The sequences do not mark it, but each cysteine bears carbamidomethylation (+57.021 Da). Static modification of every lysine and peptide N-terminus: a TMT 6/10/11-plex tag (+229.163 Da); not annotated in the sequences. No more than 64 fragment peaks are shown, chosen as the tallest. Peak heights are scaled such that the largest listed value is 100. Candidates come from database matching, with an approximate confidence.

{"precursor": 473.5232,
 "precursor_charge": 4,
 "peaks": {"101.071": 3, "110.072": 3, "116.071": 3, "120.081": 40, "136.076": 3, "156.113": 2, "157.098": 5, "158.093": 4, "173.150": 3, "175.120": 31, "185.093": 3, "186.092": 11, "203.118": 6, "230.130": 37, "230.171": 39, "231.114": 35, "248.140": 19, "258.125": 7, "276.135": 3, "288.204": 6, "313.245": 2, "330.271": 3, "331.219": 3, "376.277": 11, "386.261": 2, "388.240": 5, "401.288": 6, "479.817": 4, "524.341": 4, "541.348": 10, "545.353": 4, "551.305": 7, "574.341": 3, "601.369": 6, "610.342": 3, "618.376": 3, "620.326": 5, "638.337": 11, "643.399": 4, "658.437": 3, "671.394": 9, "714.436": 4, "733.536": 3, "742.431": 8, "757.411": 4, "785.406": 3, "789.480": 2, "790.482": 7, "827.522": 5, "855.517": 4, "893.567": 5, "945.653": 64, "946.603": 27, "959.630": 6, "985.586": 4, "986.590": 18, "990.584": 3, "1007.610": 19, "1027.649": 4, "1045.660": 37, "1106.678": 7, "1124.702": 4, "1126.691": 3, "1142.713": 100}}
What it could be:
1. TGYSFVNCKK: 99%
Mods: only the fixed ones
Formula: C77[13C]12H142N17[15N]3O22S
Error: -0.3 ppm
Cleavages seen: 9 of 9
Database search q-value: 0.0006
Order taken from the database: none
Peak assignments: {"F immonium": 120.081, "Y immonium": 136.076, "tag ion": 230.171, "b(1)": 331.219, "y(1)": 376.277, "b(2)": 388.240, "b(3)": 551.305, "a(4)": 610.342, "b(4)-H2O": 620.326, "b(4)": 638.337, "y(2)": 733.536, "a(5)": 757.411, "b(5)": 785.406, "y(3)": 893.567, "y(4)-NH3": 990.584, "y(4)": 1007.610, "y(5)": 1106.678}

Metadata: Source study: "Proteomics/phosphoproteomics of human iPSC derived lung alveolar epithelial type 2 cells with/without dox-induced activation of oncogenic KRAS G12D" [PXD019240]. The specimen is from Homo sapiens. Conditions of this sample: strain: iPSC line with NKX2-1 GFP and SFTPC tdTomato reporters; material: iPSC-derived alveolar epithelial type 2 cells; genotype: doxycycline-inducible KRAS G12D in AAVS1; extract: whole proteome; tmt mix: doxycycline vs vehicle. Digestion was done with trypsin. Instrument: Q Exactive HF-X. The peak lists were processed by MaxQuant, which moves fragments of known charge to their 1+ m/z.